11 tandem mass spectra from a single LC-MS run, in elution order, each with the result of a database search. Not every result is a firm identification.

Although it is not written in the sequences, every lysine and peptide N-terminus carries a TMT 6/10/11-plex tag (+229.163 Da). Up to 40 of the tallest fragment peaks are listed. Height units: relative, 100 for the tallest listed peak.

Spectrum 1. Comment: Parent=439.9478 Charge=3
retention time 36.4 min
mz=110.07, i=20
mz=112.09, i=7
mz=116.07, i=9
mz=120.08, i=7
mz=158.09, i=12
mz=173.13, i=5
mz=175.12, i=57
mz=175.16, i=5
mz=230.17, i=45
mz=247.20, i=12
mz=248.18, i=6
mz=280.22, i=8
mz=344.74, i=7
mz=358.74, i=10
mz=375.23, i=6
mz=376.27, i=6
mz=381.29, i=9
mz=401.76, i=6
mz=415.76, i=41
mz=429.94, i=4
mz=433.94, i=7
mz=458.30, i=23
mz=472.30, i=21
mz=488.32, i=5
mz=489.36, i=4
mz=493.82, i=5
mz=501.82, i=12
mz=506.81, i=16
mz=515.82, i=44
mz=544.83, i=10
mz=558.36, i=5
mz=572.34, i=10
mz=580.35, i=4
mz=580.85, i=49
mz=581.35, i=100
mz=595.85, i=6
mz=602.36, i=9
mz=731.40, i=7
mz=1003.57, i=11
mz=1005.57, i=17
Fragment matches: 175.12 y1; 375.23 y3; 488.32 y4; 602.36 y5; 731.40 y6; 358.74 b2²⁺; 415.76 b3²⁺; 472.30 b4²⁺; 515.82 b5²⁺; 158.09 y1-NH3; 506.81 b5-H2O²⁺; 433.94 parent-H2O³⁺; 112.09 imm(R-NH3); 230.17 intact tag
Top candidate: KENLSIR
Estimated probability: 0.85
Lower-ranked matches: KENISIR [0.10]
These differ only by I and L, which have the same mass.

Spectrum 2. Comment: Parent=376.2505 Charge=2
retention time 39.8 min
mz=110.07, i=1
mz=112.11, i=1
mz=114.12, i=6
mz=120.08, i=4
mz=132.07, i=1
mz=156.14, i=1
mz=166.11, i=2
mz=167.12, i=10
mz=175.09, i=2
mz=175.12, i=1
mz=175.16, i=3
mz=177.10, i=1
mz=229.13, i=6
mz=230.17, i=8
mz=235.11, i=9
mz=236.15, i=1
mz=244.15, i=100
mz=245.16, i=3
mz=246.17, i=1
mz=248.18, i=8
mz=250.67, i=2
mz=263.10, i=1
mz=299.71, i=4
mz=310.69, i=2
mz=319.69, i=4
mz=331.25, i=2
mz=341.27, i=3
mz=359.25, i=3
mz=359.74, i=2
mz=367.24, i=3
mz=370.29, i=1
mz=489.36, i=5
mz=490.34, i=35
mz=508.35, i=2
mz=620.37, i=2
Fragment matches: no assignments
Top candidate: unidentified

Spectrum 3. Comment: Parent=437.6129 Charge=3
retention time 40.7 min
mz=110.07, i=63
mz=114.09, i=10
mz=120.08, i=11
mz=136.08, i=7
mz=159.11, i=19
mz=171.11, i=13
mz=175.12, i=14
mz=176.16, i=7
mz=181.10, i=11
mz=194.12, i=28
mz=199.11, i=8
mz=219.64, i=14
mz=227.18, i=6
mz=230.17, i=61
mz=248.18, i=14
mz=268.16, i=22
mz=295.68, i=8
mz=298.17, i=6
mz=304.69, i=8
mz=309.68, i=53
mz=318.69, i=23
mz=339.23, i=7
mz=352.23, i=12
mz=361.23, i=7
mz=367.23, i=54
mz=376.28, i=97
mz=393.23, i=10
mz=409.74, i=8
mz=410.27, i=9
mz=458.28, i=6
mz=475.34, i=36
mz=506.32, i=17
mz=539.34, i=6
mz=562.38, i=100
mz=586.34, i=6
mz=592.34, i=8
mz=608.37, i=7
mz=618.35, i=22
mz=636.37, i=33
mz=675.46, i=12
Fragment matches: 376.28 y1; 475.34 y2; 562.38 y3; 675.46 y4; 367.23 b1; 219.64 b2²⁺; 268.16 b3²⁺; 636.37 b4; 318.69 b4²⁺; 618.35 b4-H2O; 309.68 b4-H2O²⁺; 409.74 b6-H2O²⁺; 339.23 a1; 410.27 a2; 608.37 a4; 171.11 int PT-CO; 181.10 int PT-H2O; 199.11 int PT; 110.07 imm(H); 230.17 intact tag
Top candidate: HAPTISVK
Estimated probability: 0.98
Protein match: DEAD/DEAH box helicase, putative (PF3D7_1425400, Q8ILK9) | Protein positions: 877-884

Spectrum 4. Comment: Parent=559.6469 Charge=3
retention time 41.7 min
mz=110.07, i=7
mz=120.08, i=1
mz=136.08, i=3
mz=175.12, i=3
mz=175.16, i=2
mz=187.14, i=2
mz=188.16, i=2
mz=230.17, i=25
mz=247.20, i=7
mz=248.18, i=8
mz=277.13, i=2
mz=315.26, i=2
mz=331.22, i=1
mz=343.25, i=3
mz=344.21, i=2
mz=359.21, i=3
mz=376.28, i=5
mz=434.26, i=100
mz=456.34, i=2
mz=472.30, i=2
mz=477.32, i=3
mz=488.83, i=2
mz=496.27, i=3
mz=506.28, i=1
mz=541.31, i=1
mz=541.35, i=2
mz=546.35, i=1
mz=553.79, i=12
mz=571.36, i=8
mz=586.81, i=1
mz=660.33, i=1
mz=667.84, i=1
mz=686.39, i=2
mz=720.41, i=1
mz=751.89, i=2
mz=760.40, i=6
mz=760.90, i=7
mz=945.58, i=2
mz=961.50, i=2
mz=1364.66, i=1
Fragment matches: 376.28 y1; 477.32 y2; 720.41 y4; 496.27 y6²⁺; 553.79 y7²⁺; 667.84 y9²⁺; 343.25 b1; 456.34 b2; 571.36 b3; 686.39 b4; 315.26 a1; 230.17 intact tag
Top candidate: ILDDRDNETK
Estimated probability: 0.95
Protein match: Uncharacterized protein (PF3D7_1449600, Q8IKX9) | Protein positions: 62-71

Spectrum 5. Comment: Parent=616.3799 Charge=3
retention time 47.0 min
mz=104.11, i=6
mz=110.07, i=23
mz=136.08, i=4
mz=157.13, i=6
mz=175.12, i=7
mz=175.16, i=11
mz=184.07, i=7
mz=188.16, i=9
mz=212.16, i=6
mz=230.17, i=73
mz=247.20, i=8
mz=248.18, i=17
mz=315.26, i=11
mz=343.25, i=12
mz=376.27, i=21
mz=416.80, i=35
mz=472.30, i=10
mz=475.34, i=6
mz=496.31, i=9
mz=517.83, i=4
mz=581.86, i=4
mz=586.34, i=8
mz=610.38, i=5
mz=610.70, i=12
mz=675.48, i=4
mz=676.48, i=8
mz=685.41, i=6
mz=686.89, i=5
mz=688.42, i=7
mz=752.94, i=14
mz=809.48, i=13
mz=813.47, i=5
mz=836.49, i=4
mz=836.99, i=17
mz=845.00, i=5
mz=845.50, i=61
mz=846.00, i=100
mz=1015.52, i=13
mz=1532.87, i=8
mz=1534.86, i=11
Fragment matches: 376.27 y1; 475.34 y2; 416.80 y3²⁺; 517.83 y5²⁺; 581.86 y6²⁺; 688.42 y8²⁺; 752.94 y9²⁺; 343.25 b1; 472.30 b2; 586.34 b3; 685.41 b4; 813.47 b5; 1015.52 b7; 686.89 b8²⁺; 315.26 a1; 610.38 parent-H2O³⁺; 610.70 parent-NH3³⁺; 230.17 intact tag
Top candidate: IENVQSDKVK
Estimated probability: 0.99
Protein match: Erythrocyte membrane protein pfemp3 (PF3D7_1133200, Q8II32)

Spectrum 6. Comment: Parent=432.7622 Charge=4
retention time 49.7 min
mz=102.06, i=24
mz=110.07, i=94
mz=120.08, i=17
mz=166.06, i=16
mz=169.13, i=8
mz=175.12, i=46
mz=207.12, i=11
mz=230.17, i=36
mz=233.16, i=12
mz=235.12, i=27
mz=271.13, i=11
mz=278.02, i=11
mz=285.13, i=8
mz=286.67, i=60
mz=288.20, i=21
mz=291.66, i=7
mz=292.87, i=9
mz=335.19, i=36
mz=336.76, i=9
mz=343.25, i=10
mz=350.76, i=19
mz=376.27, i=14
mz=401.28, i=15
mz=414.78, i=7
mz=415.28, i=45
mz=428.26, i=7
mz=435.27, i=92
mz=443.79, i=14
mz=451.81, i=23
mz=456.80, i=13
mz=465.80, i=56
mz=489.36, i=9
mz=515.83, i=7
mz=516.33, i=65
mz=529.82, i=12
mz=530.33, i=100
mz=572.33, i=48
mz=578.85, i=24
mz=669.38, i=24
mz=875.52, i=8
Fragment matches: 175.12 y1; 288.20 y2; 435.27 y3; 572.33 y4; 286.67 y4²⁺; 669.38 y5; 335.19 y5²⁺; 343.25 b1; 350.76 b2²⁺; 415.28 b3²⁺; 465.80 b4²⁺; 530.33 b5²⁺; 578.85 b6²⁺; 456.80 b4-H2O²⁺; 428.26 parent-H2O⁴⁺; 207.12 int PH-CO; 235.12 int PH; 285.13 int HF; 102.06 imm(E); 110.07 imm(H); 120.08 imm(F); 230.17 intact tag
Top candidate: IKETEPHFIR
Estimated probability: 0.99
Protein match: Myosin PfM-C (Q9U3U8) | Protein positions: 632-641

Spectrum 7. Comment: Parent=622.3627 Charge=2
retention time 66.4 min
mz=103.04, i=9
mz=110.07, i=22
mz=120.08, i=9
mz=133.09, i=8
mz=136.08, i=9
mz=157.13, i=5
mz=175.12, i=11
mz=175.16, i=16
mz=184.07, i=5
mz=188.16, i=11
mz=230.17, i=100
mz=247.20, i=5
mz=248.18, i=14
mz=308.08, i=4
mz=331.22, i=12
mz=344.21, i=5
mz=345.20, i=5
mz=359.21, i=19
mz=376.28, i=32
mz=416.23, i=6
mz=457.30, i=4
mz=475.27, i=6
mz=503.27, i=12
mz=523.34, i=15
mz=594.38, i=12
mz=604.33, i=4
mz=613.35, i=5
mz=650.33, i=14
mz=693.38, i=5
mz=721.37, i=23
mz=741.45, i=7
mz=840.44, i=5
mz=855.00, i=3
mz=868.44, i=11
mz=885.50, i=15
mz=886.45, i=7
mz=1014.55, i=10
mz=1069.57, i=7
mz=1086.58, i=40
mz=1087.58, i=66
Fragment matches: 376.28 y1; 523.34 y2; 594.38 y3; 741.45 y4; 885.50 y6; 359.21 b1; 416.23 b2; 503.27 b3; 650.33 b4; 721.37 b5; 868.44 b6; 331.22 a1; 475.27 a3; 693.38 a5; 840.44 a6; 613.35 parent-H2O²⁺; 120.08 imm(F); 230.17 intact tag
Top candidate: EGSFAFK
Estimated probability: 0.95
Protein match: RING-type E3 ubiquitin transferase (PF3D7_1233600, Q8I586) | Protein positions: 80-86

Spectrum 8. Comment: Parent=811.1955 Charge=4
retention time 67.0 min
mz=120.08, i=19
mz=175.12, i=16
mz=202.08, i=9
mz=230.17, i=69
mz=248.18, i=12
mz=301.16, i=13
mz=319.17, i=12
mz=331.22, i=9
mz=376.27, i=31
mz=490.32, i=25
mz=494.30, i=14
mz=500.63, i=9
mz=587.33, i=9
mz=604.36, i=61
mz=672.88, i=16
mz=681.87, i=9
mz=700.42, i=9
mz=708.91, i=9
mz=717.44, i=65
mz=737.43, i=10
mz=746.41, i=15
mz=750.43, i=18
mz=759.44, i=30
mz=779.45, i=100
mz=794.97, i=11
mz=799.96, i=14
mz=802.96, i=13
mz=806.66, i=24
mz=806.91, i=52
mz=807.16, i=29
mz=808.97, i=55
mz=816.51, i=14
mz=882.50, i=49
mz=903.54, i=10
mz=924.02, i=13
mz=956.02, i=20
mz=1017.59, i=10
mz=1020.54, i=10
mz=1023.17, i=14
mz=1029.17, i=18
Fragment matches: 376.27 y1; 490.32 y2; 604.36 y3; 717.44 y4; 816.51 y5; 903.54 y6; 1017.59 y7; 494.30 b4²⁺; 708.91 b8²⁺; 759.44 b9²⁺; 808.97 b10²⁺; 882.50 b11²⁺; 956.02 b12²⁺; 1020.54 b13²⁺; 587.33 y3-NH3; 700.42 y4-NH3; 750.43 b9-H2O²⁺; 799.96 b10-H2O²⁺; 202.08 int NS; 120.08 imm(F); 230.17 intact tag
Top candidate: KREDINTTTVFM[+15.9949]EGQNSVINNK
Estimated probability: 0.99
Protein match: carbamoyl-phosphate synthase (ammonia) (Q27732) | Protein positions: 1428-1449

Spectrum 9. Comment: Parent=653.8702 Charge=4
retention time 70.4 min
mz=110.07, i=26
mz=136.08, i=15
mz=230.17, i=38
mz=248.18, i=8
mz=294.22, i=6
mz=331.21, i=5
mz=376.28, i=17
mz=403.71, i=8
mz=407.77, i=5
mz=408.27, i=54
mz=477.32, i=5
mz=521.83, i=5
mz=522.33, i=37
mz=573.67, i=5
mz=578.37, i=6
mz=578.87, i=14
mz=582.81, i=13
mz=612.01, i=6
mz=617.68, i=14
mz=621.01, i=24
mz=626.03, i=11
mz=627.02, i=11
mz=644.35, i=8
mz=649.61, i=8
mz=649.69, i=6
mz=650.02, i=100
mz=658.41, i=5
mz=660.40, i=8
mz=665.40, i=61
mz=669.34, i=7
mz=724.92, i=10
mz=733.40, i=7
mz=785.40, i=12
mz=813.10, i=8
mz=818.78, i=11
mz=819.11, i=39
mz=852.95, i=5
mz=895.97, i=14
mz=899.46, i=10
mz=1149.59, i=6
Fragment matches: 376.28 y1; 477.32 y2; 578.37 y3; 665.40 y4; 582.81 y8²⁺; 785.40 y11²⁺; 899.46 y13²⁺; 294.22 b1²⁺; 408.27 b3²⁺; 522.33 b5²⁺; 578.87 b6²⁺; 660.40 b7²⁺; 724.92 b8²⁺; 573.67 b10³⁺; 650.02 b12³⁺; 649.61 parent-NH3⁴⁺; 136.08 imm(Y); 230.17 intact tag
Top candidate: KLDLDLYENRNDSTTK
Estimated probability: 0.99

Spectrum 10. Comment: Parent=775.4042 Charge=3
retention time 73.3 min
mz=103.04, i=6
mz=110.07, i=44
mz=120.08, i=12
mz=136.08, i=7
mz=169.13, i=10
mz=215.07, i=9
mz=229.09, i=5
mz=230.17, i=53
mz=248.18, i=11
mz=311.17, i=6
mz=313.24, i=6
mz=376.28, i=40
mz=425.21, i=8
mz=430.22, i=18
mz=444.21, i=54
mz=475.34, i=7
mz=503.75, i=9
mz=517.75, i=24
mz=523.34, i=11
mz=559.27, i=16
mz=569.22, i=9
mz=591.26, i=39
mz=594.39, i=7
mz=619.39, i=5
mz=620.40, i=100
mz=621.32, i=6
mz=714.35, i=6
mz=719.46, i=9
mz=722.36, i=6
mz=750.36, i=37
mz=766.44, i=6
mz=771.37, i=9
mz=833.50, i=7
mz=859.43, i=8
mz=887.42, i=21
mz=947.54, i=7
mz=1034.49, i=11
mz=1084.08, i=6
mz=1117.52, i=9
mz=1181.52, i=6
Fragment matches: 376.28 y1; 523.34 y2; 620.40 y3; 719.46 y4; 833.50 y5; 947.54 y6; 621.32 b3; 750.36 b4; 887.42 b5; 444.21 b5²⁺; 1034.49 b6; 517.75 b6²⁺; 1181.52 b7; 591.26 b7²⁺; 1117.52 b7-CH4SO; 722.36 a4; 859.43 a5; 229.09 int NN; 311.17 int PVN; 425.21 int PVNN; 110.07 imm(H); 120.08 imm(F); 136.08 imm(Y); 230.17 intact tag
Top candidate: NYNEHFM[+15.9949]PVNNVPFK
Estimated probability: 0.99
Protein match: PHAX domain-containing protein, putative (PF3D7_1021900, Q8IJI4) | Protein positions: 248-262

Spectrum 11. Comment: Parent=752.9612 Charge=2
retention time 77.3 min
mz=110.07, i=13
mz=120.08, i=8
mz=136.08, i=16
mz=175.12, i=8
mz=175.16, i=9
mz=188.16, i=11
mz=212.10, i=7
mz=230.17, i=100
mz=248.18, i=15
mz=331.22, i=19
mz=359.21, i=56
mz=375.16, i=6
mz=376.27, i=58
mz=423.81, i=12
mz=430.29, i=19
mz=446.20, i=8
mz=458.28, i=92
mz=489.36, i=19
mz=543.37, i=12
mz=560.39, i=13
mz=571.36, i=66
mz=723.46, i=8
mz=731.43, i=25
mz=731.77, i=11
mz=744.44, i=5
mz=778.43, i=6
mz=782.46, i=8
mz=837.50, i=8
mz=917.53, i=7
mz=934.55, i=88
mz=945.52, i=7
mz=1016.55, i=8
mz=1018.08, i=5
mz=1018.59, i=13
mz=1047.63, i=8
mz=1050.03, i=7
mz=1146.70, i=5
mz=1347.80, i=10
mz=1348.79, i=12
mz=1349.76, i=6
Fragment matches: 376.27 y1; 489.36 y2; 560.39 y3; 723.46 y4; 837.50 y5; 934.55 y6; 1047.63 y7; 1146.70 y8; 359.21 b1; 458.28 b2; 571.36 b3; 782.46 b5; 945.52 b6; 1016.55 b7; 917.53 y6-NH3; 331.22 a1; 430.29 a2; 543.37 a3; 744.44 parent-NH3²⁺; 212.10 int PN; 375.16 int PNY; 446.20 int PNYA; 136.08 imm(Y); 230.17 intact tag
Top candidate: EVIPNYAIK
Estimated probability: 0.99
Protein match: E3 ubiquitin-protein ligase CHIP (PF3D7_0707700, Q8IC12) | Protein positions: 937-945

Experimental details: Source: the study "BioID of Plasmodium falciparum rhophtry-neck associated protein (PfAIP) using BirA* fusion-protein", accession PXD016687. Sample origin: Plasmodium falciparum. Digestion of the proteins employed trypsin.